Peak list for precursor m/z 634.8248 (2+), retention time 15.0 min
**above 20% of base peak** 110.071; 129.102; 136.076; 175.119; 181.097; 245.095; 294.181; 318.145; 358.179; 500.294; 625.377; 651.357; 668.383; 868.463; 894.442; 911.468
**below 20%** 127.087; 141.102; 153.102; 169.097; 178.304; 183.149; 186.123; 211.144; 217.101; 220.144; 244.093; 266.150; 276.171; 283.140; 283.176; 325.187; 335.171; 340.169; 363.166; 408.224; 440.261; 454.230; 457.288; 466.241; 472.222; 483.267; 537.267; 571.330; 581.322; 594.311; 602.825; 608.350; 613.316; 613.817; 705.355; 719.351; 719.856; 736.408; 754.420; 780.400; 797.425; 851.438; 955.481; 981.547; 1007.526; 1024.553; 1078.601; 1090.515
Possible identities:
- M[+15.9949]PINEPAPGK[+43.0058]R - 0.85
Modifications: oxidation on M1 and carbamylation on K10 | Chemical formula: C53H89N17O17S | Precursor error: +0.6 ppm | Explained intensity: 47% | Bond coverage: 7 of 10 | Observed mass: 1267.635 Da
Annotated peaks: 175.119: y1; 500.294: y4; 571.330: y5; 668.383: y6; 797.425: y7; 911.468: y8; 1024.553: y9; 245.095: b2; 358.179: b3; 472.222: b4; 483.267: y4-NH3; 651.357: y6-NH3; 780.400: y7-NH3; 894.442: y8-NH3; 1007.526: y9-NH3; 181.097: b2-CH4SO; 294.181: b3-CH4SO; 340.169: b3-H2O; 408.224: b4-CH4SO; 537.267: b5-CH4SO; 705.355: b7-CH4SO; 217.101: a2; 602.825: precursor-CH4SO++; 266.150: internal PAP; 325.187: internal PIN; 454.230: internal PINE

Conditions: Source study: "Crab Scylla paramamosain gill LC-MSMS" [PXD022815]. The analysed material came from Scylla paramamosain. The digesting enzyme was trypsin. How were the spectra acquired? On Orbitrap Fusion Lumos, using HCD.